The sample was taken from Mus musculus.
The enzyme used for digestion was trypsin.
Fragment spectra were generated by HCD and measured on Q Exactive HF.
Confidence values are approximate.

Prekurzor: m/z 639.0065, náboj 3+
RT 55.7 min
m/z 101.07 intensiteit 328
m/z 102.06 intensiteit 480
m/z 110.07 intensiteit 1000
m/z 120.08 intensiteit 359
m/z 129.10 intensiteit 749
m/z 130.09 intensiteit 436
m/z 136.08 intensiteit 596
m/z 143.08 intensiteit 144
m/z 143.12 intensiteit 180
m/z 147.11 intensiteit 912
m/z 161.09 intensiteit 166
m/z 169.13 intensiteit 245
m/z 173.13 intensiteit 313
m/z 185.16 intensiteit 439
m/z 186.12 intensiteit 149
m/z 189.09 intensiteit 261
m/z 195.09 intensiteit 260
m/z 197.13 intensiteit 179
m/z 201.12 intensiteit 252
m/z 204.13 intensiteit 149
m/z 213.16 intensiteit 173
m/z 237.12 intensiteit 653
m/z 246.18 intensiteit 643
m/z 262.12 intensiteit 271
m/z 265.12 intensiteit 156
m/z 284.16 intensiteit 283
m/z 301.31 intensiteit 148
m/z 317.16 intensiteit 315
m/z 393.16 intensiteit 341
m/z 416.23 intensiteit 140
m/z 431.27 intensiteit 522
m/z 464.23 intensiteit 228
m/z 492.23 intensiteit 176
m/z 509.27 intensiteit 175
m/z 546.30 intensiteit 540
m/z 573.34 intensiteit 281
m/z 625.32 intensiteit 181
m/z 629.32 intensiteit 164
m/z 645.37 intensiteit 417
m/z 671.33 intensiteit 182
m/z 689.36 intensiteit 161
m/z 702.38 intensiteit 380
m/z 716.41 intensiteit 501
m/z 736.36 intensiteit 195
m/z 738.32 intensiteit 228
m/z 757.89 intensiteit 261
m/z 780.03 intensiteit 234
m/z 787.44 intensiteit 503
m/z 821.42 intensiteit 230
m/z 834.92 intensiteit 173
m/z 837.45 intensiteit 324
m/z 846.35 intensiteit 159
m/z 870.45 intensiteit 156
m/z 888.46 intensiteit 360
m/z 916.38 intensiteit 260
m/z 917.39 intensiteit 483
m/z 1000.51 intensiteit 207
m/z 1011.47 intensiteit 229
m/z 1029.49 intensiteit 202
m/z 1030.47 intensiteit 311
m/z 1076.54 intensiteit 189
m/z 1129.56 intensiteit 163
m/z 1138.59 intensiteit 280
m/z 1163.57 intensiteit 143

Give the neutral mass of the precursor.
1913.998 Da, obtained as 3 × (m/z − 1.00728).

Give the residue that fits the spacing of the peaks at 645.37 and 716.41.
The difference is 71.04, which corresponds to alanine (A), residue mass 71.04.

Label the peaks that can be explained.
{"147.11": "y1", "431.27": "y4", "546.30": "y5", "645.37": "y6", "716.41": "y7", "787.44": "y8", "689.36": "y13++", "757.89": "y14++", "189.09": "b2", "837.45": "b8", "1000.51": "b9", "129.10": "y1-H2O", "130.09": "y1-NH3", "284.16": "b3-H2O", "161.09": "a2", "101.07": "imm. Q", "102.06": "imm. E", "110.07": "imm. H", "136.08": "imm. Y"}

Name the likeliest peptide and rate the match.
STLVHLGEYQAAVDGARK
Probability correct: 99%

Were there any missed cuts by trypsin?
After R17; 1 in total.

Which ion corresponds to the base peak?
m/z 110.07 is identified as imm. H, representing the immonium ion of histidine.

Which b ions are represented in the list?
b2, b8 and b9.

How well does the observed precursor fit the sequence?
The calculated m/z equals 639.0059; accordingly, the error equals +0.9 ppm.